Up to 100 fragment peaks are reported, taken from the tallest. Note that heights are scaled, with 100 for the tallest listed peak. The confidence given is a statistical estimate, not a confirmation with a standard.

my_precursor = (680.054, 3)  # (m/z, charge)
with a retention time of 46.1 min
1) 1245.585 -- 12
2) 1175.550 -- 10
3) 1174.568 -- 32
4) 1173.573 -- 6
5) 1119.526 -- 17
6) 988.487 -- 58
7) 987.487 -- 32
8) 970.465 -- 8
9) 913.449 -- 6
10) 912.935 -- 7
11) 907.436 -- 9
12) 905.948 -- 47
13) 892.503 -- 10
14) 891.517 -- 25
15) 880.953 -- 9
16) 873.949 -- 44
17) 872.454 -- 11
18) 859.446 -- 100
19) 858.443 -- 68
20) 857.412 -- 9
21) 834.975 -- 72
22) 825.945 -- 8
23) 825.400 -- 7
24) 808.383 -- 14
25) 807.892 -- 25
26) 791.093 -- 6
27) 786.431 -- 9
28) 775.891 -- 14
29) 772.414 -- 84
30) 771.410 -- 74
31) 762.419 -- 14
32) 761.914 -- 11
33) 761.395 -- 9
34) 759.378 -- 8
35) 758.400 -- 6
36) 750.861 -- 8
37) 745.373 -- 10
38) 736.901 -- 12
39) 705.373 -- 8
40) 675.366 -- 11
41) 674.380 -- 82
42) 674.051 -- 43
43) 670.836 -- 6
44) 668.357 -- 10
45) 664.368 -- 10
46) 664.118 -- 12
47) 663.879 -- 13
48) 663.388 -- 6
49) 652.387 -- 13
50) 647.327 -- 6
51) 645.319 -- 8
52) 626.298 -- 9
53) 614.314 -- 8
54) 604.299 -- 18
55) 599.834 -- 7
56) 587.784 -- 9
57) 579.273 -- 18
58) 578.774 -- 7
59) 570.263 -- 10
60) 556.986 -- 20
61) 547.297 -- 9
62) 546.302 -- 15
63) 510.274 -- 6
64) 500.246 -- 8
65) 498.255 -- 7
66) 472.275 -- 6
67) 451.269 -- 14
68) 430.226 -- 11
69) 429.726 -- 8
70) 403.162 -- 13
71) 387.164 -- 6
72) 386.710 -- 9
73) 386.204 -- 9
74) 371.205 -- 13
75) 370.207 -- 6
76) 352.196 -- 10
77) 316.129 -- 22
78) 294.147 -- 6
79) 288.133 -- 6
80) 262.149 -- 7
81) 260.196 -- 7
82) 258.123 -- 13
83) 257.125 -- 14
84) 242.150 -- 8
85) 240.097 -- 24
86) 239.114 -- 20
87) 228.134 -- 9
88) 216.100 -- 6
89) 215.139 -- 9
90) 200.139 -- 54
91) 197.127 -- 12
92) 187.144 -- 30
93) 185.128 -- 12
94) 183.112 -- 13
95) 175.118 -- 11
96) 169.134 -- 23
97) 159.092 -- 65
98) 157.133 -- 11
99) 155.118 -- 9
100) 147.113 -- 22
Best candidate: QQLPVFKHRDSIVETLK
How sure: 90%
Modifications: none | Formula: C92H152N26O26 | Matched intensity: 20% | Bond coverage: 5 of 16 | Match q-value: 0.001 | Source protein: ATP-dependent RNA helicase DHX29 (Dhx29, Q6PGC1) | Protein positions: 569-585 | Measured neutral mass: 2037.140 Da | Order not fixed by the main ion series: P4-F6, K7-T15
Identified fragments: y1 147.113, b2-H2O 239.114, b2-NH3 240.097, b2 257.125, y2 260.196, b3-H2O 352.196, b3 370.207, y4-H2O 472.275, y14³⁺ 556.986, y11²⁺ 663.388, prec-H2O³⁺ 674.051, prec-NH3³⁺ 674.380, y14²⁺ 834.975, y15²⁺ 891.517

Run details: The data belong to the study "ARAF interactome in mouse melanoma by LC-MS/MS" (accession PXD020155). Species: Mus musculus. Sample conditions: strain: NRAS-mutated mouse melanoma cells; material: cultured melanoma cells; medium: HAM F-12 with 10% fetal bovine serum; extract: anti-ARAF immunoprecipitation, on-bead tryptic digest. Enzyme used for proteolysis: trypsin. Mass spectrometer Q Exactive HF-X, fragmentation HCD.